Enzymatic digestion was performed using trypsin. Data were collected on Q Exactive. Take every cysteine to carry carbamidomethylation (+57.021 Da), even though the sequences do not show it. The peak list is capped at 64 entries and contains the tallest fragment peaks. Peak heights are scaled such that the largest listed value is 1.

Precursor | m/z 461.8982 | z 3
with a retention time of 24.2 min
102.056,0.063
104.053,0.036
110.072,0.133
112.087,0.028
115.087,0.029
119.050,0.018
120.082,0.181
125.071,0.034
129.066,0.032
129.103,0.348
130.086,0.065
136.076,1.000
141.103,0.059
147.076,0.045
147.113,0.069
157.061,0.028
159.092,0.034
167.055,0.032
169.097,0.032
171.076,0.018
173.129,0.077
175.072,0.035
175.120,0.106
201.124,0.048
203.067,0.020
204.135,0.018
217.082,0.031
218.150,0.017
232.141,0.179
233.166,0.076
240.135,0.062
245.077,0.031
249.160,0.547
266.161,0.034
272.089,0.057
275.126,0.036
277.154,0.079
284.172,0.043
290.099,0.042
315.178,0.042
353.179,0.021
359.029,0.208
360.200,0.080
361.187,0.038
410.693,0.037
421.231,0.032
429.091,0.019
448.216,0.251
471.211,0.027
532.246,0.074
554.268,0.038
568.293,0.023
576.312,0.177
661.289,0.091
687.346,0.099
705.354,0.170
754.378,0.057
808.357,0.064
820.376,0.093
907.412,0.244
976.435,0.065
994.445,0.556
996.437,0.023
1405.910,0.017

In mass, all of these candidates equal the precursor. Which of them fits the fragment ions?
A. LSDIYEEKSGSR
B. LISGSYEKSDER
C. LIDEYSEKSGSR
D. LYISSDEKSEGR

D. The counts of b and y ions that match are 2 for A, 1 for B, 1 for C and 13 for D.

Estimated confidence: 0.99
Fragment assignments:
102.056: E immonium
112.087: R-NH3 immonium
136.076: Y immonium
147.076: internal SS-CO
157.061: internal SS-H2O
173.129: internal IS-CO
175.072: internal SS
175.120: y1
201.124: internal IS
203.067: internal SD
217.082: internal SE
232.141: y2
245.077: internal DE
249.160: a2
272.089: internal SSD-H2O
277.154: b2
290.099: internal SSD
353.179: y6^2
361.187: y3
410.693: y7^2
448.216: y4
554.268: y10^2
576.312: y5
687.346: y6-H2O
705.354: y6
820.376: y7
907.412: y8
976.435: y9-H2O
994.445: y9